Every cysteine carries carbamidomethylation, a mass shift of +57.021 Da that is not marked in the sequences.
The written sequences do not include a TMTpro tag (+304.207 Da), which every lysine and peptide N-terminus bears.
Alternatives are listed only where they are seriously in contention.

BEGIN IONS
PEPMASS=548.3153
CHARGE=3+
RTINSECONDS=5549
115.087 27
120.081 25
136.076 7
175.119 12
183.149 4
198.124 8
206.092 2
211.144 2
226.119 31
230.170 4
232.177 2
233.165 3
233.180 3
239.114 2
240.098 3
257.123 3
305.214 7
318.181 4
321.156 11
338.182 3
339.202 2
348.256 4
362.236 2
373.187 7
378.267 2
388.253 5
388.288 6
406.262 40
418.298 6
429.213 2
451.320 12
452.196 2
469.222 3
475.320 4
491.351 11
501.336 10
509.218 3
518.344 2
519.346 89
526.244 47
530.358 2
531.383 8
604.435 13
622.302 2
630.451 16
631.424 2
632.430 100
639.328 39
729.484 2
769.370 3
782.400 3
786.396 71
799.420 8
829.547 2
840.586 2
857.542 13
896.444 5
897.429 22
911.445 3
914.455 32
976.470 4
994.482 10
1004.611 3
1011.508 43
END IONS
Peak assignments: 120.081 (imm F) | 136.076 (imm Y) | 175.119 (y1) | 183.149 (int(LP-CO)) | 198.124 (int(PQ-CO)) | 211.144 (int(LP)) | 226.119 (int(PQ)) | 305.214 (whole tag) | 318.181 (int(FLG)) | 321.156 (y2-NH3) | 338.182 (y2) | 339.202 (int(LPQ)) | 373.187 (int(PQF)) | 378.267 (a1) | 406.262 (b1) | 452.196 (y3-NH3) | 469.222 (y3) | 491.351 (a2) | 501.336 (b2-H2O) | 509.218 (y4-NH3) | 519.346 (b2) | 526.244 (y4) | 604.435 (a3) | 622.302 (y5-NH3) | 632.430 (b3) | 639.328 (y5) | 729.484 (b4) | 769.370 (y6-NH3) | 786.396 (y6) | 829.547 (a5) | 857.542 (b5) | 897.429 (y7-NH3) | 914.455 (y7) | 994.482 (y8-NH3) | 1004.611 (b6) | 1011.508 (y8)
Putative IDs: {"TLLPQFLGMYR": "firm"}
Chemical formula: C71[13C]7H124N16[15N]2O18S; Calculated mass: 1641.9237 Da; Precursor error: +0.2 ppm; Intensity explained: 83%; Cleavages seen: 10 of 10; Measured neutral mass: 1641.924 Da; Peptide ends: one end was not made by the enzyme; Residues the ladder does not order: none

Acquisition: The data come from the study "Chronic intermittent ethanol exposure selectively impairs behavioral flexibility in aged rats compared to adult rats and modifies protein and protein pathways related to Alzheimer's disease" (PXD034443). Material from Rattus norvegicus was analysed. Conditions of this sample: material: hippocampus; time: aged (70 weeks old at start); tmt mix: ethanol gavage and water gavage rats; fraction: 3. Digestion was done with trypsin. Instrument: Q Exactive HF.